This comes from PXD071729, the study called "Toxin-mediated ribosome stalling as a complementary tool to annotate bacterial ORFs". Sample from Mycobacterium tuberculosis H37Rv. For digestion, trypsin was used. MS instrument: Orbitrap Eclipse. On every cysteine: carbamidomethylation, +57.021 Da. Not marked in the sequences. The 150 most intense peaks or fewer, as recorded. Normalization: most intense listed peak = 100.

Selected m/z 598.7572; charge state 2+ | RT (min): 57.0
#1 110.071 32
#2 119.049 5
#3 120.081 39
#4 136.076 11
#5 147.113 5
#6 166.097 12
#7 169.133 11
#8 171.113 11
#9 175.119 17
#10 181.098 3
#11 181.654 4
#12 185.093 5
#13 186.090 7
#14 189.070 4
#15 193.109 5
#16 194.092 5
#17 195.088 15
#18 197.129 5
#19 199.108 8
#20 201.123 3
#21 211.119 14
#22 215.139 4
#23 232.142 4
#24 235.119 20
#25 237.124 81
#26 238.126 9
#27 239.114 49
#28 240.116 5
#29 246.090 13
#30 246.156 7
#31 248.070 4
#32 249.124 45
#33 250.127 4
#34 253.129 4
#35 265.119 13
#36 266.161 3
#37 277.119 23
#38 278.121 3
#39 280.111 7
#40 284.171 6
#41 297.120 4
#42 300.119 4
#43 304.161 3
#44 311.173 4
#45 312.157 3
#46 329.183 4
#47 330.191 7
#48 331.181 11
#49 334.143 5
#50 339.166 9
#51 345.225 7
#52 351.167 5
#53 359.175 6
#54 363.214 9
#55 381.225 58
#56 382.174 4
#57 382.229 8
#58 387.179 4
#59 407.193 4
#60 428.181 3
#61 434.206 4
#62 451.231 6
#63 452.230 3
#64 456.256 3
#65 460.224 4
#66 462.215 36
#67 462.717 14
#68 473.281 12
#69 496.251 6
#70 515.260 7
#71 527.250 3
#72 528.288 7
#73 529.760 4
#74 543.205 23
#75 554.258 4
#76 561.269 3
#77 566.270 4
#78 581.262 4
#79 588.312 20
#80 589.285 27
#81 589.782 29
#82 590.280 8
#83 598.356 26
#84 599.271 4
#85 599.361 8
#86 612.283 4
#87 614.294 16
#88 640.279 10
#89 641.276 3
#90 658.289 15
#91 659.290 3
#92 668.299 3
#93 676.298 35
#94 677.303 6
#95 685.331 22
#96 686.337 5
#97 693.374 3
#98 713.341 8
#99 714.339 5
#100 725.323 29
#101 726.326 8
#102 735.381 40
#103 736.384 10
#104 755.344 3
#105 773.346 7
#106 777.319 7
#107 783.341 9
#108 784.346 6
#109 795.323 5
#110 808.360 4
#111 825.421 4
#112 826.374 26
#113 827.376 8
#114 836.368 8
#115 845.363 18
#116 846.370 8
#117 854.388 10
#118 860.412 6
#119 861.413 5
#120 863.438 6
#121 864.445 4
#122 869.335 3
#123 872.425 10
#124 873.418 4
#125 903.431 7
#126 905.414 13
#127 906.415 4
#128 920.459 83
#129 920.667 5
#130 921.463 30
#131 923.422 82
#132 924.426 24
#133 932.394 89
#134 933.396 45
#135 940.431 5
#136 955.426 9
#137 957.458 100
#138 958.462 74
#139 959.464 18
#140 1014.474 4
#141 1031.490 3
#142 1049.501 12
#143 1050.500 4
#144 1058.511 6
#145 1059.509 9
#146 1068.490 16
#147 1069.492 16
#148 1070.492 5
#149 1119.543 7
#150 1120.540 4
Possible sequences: {"TYSCAYFER": "99%"}
Monoisotopic mass: 1195.4968 Da | Precursor error: +2.5 ppm | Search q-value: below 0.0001 | Measured neutral mass: 1195.500 Da | Residues the ladder does not order: T1-Y2
Explained peaks: imm F 120.08, imm Y 136.08, y1 175.12, a2 237.12, a2 isotope 238.13, b2 265.12, y2 304.16, b3-H2O 334.14, int AYF 382.17, y3-NH3 434.21, y3 451.23, y3 isotope 452.23, y4 614.29, y5-NH3 668.30, y5 685.33, y5 isotope 686.34, y6 845.36, y6 isotope 846.37, y7 932.39, y7 isotope 933.40
Probably mixed in: MGGLTTDPVPTGGDDPHK (3+, m/z 598.95): y1 147.11, b2 189.07, b3 246.09, y2 284.17, b4 359.18, y3 381.23, b5 460.22, y4 496.25, b6 561.27, b7 676.30, y7 725.32, b8 773.35, y8 826.37, b9 872.43, y9 923.42, y11 1119.54